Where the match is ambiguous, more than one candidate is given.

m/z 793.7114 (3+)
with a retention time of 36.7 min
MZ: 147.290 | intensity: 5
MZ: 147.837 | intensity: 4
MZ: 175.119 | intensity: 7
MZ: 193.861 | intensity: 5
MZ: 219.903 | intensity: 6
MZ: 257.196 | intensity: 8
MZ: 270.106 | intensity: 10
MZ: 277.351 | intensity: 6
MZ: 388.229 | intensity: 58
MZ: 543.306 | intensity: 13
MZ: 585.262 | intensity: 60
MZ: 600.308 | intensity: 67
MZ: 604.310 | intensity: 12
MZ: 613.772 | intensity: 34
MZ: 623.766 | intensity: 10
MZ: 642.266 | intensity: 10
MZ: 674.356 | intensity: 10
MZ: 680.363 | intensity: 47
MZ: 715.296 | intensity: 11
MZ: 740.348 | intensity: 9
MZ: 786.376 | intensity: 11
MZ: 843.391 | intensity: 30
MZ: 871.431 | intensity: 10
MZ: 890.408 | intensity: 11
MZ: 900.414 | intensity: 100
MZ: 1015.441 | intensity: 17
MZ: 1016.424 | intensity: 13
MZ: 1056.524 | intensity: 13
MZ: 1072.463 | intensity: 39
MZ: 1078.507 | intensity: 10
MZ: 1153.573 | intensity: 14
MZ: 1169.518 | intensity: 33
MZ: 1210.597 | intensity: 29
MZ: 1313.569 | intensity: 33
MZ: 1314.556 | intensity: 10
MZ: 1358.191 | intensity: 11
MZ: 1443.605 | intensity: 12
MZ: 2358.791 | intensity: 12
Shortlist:
1. KKPAPDTQAESGPGDGGGEPDGGVR (99%)
Chemical formula: C97H155N31O39; Monoisotopic mass: 2378.1098 Da; Error: +1.1 ppm; Bond coverage: 12 of 24; Protein's organism: Rattus norvegicus; Precursor neutral mass: 2378.112 Da; Stretches of unproven order: P3-E10, G18-E19, P20-D21, G22-V24
Labelled peaks: y1 = 175.119, b2 = 257.196, int(PGD) = 270.106, y4 = 388.229, y13 2+ = 585.262, y6 = 600.308, y14 2+ = 613.772, b15 2+ = 740.348, y8 = 786.376, y9 = 843.391, b19 2+ = 890.408, y10 = 900.414, y11 = 1015.441, y12 = 1072.463, b11 = 1153.573, y13 = 1169.518, b12 = 1210.597, y15 = 1313.569

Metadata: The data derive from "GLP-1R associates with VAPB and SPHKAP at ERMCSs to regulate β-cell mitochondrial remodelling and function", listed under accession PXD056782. Taxonomy: Rattus norvegicus. Sample details: material: beta cell line (insulinoma cells); extract: anti-FLAG co-immunoprecipitate, on-bead tryptic digest. Digest: trypsin. Spectra from Q Exactive, fragmentation method HCD.